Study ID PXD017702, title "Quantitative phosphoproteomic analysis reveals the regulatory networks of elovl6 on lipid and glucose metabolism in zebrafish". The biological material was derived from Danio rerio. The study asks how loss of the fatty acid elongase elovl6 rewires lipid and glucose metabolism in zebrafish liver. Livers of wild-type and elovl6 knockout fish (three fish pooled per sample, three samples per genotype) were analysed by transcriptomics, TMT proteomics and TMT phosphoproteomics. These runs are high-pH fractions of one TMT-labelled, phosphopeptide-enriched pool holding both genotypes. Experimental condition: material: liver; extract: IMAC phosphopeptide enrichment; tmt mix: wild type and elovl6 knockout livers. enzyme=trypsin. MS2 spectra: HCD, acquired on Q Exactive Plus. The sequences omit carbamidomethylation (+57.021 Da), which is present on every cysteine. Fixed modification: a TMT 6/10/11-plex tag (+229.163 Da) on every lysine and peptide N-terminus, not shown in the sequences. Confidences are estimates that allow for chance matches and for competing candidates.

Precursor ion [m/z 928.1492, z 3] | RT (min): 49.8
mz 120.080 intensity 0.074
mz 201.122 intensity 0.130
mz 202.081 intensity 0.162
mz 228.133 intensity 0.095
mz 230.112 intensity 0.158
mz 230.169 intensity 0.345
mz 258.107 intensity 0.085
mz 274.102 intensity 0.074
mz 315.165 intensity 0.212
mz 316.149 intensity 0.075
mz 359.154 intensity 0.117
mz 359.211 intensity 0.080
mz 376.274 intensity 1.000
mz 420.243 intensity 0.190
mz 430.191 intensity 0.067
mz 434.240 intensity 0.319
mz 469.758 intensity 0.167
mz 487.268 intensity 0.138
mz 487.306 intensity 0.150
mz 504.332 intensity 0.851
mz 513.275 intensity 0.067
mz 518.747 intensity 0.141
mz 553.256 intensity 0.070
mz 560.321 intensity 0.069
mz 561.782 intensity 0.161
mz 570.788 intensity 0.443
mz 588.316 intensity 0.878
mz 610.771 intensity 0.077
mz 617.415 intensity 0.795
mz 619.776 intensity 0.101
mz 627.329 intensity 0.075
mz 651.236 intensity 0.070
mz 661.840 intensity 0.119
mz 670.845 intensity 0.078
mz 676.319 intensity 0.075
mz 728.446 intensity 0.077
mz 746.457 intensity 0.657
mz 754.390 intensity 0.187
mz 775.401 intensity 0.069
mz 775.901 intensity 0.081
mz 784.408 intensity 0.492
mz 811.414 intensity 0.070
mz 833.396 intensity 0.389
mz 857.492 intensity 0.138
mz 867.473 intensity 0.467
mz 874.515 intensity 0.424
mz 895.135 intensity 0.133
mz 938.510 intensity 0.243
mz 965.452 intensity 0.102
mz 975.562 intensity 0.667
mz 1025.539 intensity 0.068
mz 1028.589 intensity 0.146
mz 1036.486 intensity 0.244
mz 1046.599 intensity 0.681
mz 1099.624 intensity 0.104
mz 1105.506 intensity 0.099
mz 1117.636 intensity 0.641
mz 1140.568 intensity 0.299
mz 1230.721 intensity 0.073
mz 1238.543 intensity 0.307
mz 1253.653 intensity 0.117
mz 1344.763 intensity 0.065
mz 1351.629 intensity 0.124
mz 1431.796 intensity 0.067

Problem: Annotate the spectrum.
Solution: [(376.27, "y1"), (504.33, "y2"), (617.42, "y3"), (746.46, "y4"), (874.52, "y5"), (975.56, "y6"), (1046.60, "y7"), (1117.64, "y8"), (1230.72, "y9"), (1344.76, "y10"), (1431.80, "y11"), (359.21, "b1"), (487.27, "b2"), (588.32, "b3"), (965.45, "b6"), (1036.49, "b7"), (1238.54, "b9"), (1351.63, "b10"), (487.31, "y2-NH3"), (728.45, "y4-H2O"), (857.49, "y5-NH3"), (1028.59, "y7-H2O"), (1099.62, "y8-H2O"), (754.39, "b5-H3PO4"), (867.47, "b6-H3PO4"), (938.51, "b7-H3PO4"), (1025.54, "b8-H3PO4"), (1105.51, "b8-H2O"), (1140.57, "b9-H3PO4"), (1253.65, "b10-H3PO4"), (560.32, "a3"), (201.12, "internal IS"), (202.08, "internal SN"), (228.13, "internal NL"), (230.11, "internal QT"), (258.11, "internal QE"), (274.10, "internal ASD"), (315.17, "internal ISN"), (316.15, "internal SDI"), (359.15, "internal TQE"), (430.19, "internal DISN"), (651.24, "internal PS(ph)IASD"), (230.17, "cleaved tag")]

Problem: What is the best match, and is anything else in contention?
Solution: EQTPS(ph)IASDISNLAATQELQK (confidence 0.95) or EQT(ph)PSIASDISNLAATQELQK (confidence 0.05)

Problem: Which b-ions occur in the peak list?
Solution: b1, b2, b3, b6, b7, b9 and b10.

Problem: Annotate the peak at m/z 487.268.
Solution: The ion b2 gives the peak at m/z 487.268; it corresponds to the first 2 residues (EQ), charge 1+.

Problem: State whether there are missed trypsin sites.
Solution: None present.

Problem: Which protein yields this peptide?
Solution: Extended synaptotagmin-2-A isoform X1 (esyt2a, A0A8M2BIQ8), residues 753 to 773.